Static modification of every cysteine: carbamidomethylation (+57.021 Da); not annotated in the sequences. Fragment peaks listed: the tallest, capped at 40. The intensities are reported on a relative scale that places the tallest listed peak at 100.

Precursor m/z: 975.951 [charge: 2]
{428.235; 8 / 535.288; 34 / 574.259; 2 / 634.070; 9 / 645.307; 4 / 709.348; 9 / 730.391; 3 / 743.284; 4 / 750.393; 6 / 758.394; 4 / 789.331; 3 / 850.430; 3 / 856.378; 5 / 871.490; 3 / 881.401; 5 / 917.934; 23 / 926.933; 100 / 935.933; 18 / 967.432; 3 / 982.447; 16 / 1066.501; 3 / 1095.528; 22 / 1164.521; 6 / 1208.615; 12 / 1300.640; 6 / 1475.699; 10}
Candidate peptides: {"HGS[Phospho]GPNIILTGDSSPGFSK": "strong, 90%"}
Mods: phosphorylation on S3
Formula: C81H128N23O31P
Theoretical neutral mass: 1949.8884 Da
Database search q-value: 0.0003
From protein: CREB-regulated transcription coactivator 2 (CRTC2, Q53ET0)
Observed mass: 1949.887 Da
Peak annotations:
{428.235; 8 unassigned / 535.288; 34 y5+ / 574.259; 2 unassigned / 634.070; 9 unassigned / 645.307; 4 b7-H3PO4+ / 709.348; 9 y7+ / 730.391; 3 unassigned / 743.284; 4 b7+ / 750.393; 6 unassigned / 758.394; 4 b8-H3PO4+ / 789.331; 3 unassigned / 850.430; 3 unassigned / 856.378; 5 b8+ / 871.490; 3 b9-H3PO4+ / 881.401; 5 y9+ / 917.934; 23 unassigned / 926.933; 100 unassigned / 935.933; 18 unassigned / 967.432; 3 prec-NH3++ / 982.447; 16 y10+ / 1066.501; 3 unassigned / 1095.528; 22 y11+ / 1164.521; 6 unassigned / 1208.615; 12 y12+ / 1300.640; 6 unassigned / 1475.699; 10 unassigned}

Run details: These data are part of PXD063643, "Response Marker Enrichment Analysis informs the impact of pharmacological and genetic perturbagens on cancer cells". Sample: Homo sapiens. Sample conditions: strain: HL-60; material: acute myeloid leukaemia cell line cells; health: acute myeloid leukaemia; treatment: cytarabine; dose: 2 µM; time: 2 h; extract: phosphopeptide enrichment (TiO2). Protein digestion was performed with trypsin. The spectra were recorded on Q Exactive.